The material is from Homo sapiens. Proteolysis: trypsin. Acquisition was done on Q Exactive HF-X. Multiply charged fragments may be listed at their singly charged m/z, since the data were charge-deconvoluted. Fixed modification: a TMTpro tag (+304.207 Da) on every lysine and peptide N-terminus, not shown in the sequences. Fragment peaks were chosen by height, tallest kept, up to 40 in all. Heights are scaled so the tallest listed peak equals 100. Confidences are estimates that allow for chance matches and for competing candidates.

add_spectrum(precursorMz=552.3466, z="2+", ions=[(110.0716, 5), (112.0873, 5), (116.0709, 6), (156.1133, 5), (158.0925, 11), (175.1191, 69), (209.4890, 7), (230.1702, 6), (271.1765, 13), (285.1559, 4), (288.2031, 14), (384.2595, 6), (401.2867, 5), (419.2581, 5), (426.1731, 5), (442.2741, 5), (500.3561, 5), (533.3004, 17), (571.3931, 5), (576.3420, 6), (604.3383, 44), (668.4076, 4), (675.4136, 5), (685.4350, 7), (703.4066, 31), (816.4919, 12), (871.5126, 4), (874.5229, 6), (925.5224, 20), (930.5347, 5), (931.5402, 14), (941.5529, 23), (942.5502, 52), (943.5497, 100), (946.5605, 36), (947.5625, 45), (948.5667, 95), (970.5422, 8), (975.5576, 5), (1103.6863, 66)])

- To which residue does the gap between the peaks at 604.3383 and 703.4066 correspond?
  The interval measures 99.0683 and matches valine (V), residue mass 99.0684.

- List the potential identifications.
  NNAVLLR
Est. probability: 0.99

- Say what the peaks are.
  112.09 imm R-NH3 | 158.09 y(1)-NH3+ | 175.12 y(1)+ | 271.18 y(2)-NH3+ | 285.16 internal NAV | 288.20 y(2)+ | 384.26 y(3)-NH3+ | 401.29 y(3)+ | 419.26 b(1)+ | 500.36 y(4)+ | 533.30 b(2)+ | 571.39 y(5)+ | 576.34 a(3)+ | 604.34 b(3)+ | 668.41 y(6)-NH3+ | 675.41 a(4)+ | 685.44 y(6)+ | 703.41 b(4)+ | 816.49 b(5)+ | 1103.69 prec+

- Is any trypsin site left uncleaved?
  No.

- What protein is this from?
  Enoyl-CoA delta isomerase 2 (ECI2, O75521), residues 219 to 225.

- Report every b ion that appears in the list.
  b1, b2, b3, b4 and b5.